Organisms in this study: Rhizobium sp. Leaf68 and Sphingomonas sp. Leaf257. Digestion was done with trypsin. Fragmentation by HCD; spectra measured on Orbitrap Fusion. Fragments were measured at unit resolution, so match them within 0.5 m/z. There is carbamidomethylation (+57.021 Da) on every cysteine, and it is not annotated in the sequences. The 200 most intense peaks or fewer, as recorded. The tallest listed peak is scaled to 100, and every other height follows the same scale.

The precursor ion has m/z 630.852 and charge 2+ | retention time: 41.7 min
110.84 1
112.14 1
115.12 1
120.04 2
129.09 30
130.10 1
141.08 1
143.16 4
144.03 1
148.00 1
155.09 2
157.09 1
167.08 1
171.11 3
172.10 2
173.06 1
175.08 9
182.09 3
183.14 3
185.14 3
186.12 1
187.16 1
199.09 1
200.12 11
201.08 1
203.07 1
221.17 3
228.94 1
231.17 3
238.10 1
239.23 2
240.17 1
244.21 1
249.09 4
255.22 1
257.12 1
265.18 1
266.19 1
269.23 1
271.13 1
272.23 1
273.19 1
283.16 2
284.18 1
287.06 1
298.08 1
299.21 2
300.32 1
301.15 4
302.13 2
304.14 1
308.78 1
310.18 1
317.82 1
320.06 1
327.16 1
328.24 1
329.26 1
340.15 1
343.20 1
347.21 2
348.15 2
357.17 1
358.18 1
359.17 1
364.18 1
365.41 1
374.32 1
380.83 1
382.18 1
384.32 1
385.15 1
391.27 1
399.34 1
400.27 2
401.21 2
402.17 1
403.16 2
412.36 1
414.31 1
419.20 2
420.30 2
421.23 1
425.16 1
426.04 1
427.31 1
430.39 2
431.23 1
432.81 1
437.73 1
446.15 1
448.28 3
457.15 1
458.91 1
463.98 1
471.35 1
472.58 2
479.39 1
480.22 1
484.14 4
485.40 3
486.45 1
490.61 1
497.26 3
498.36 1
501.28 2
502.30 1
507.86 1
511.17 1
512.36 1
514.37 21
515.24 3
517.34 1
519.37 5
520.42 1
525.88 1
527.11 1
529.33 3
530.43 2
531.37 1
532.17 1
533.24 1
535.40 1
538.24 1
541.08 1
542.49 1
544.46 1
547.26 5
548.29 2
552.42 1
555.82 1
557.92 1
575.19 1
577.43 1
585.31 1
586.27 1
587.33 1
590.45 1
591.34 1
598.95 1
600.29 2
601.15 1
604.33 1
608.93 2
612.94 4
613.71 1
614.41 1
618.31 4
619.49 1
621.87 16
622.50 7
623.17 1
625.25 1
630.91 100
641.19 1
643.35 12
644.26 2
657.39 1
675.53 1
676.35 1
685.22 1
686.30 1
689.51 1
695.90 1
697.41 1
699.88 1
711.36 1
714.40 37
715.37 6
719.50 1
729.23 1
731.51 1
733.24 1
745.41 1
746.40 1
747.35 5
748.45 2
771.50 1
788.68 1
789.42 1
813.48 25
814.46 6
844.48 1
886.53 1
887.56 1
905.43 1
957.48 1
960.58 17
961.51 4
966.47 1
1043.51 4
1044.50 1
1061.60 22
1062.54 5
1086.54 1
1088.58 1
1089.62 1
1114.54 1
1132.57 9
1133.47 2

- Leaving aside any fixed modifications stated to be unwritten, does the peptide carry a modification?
  Nope.

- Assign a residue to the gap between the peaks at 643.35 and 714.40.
  Between the peaks lies a gap of 71.05, matching alanine (A), for which the residue mass is 71.04.

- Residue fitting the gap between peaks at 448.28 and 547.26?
  The gap equals 98.98 and corresponds to valine (V), which has a residue mass of 99.07.

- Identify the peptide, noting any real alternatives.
  KATFVAEPLER
Conf.: near certain, 99%
Lower-ranked matches: none

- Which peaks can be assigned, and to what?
  F immonium at 120.04, y1-H2O at 157.09, y1 at 175.08, b2-H2O at 182.09, b2-NH3 at 183.14, b2 at 200.12, a3 at 273.19, b3-H2O at 283.16, b3 at 301.15, y2 at 304.14, b4 at 448.28, y4-NH3 at 497.26, y4-NH3 isotope at 498.36, y4 at 514.37, y4 isotope at 515.24, b5-H2O at 529.33, b5 at 547.26, b5 isotope at 548.29, b6-H2O at 600.29, b6-H2O isotope at 601.15, b6 at 618.31, b6 isotope at 619.49, parent-H2O 2+ at 621.87, y5 at 643.35, y5 isotope at 644.26, y6 at 714.40, y6 isotope at 715.37, b7 at 747.35, b7 isotope at 748.45, y7 at 813.48, y7 isotope at 814.46, y8 at 960.58, y8 isotope at 961.51, y9-H2O at 1043.51, y9-H2O isotope at 1044.50, y9 at 1061.60, y9 isotope at 1062.54, b10 at 1086.54, y10-H2O at 1114.54, y10 at 1132.57, y10 isotope at 1133.47

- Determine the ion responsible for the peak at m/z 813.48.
  m/z 813.48 is assigned as y7, that is, the last 7 residues (VAEPLER), charge 1+.